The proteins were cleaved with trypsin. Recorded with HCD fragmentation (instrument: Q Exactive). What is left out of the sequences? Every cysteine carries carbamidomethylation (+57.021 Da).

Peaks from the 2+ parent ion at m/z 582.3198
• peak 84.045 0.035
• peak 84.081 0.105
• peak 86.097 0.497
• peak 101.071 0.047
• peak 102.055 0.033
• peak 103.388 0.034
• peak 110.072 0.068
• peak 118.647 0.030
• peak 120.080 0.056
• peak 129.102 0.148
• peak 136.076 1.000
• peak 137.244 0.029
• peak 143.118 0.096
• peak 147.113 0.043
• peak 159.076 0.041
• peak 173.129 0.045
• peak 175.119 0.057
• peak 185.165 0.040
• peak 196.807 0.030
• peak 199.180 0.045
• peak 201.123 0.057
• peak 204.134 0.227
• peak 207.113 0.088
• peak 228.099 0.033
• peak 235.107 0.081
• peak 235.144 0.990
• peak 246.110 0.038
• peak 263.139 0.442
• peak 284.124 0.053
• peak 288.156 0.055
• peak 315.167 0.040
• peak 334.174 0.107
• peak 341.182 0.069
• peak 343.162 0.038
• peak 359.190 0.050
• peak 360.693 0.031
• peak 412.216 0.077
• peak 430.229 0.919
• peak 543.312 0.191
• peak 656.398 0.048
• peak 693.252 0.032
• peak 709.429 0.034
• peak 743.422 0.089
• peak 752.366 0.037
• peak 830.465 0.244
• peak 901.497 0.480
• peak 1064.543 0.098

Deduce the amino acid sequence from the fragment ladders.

Precursor m/z 582.3198 at 2+ works out to 1162.625 Da neutral mass.

y series (read from the C-terminus; start 19.018, water plus a proton):
y1 147.113: +128.095 = K
y2 204.134: +57.021 = G
y4 430.229: +226.095 = a gap that may be E + P (this step gives no order)
y5 543.312: +113.083 = L/I
y6 656.398: +113.086 = L/I
y7 743.422: +87.024 = S
y8 830.465: +87.043 = S
y9 901.497: +71.032 = A
MH+ exceeds the last y ion by 262.14, corresponding to a gap that may be V + Y (this step gives no order)

b series read N-terminus first; origin at a proton (1.007):
b2 263.139: +262.132 = a gap that may be V + Y (this step gives no order)
b3 334.174: +71.035 = A

Reading, N- to C-terminus: [gap 262.132]ASSLL[gap 226.095]GK (unresolved stretches are given as masses). L = Leu or Ile.

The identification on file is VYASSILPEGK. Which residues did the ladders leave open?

262.132 Da is VY, whose residues add up to 262.132.
226.095 Da is PE, whose residues add up to 226.095.
Calculated mass 1162.623 Da; observed 1162.625 Da.

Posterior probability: 0.99
Interpreted peaks:
mz,ion
84.045,imm(E-H2O)
84.081,imm(K-NH3)
86.097,imm(L/I)
102.055,imm(E)
129.102,y1-H2O
136.076,imm(Y)
147.113,y1
159.076,int. AS
173.129,int. SI-CO
201.123,int. SI
204.134,y2
207.113,int. YA-CO
228.099,int. ASS-H2O
235.107,int. YA
235.144,a2
246.110,int. ASS
263.139,b2
284.124,int. PEG
288.156,int. SSI
315.167,y3-H2O
334.174,b3
359.190,int. ASSI
412.216,y4-H2O
430.229,y4
543.312,y5
656.398,y6
743.422,y7
830.465,y8
901.497,y9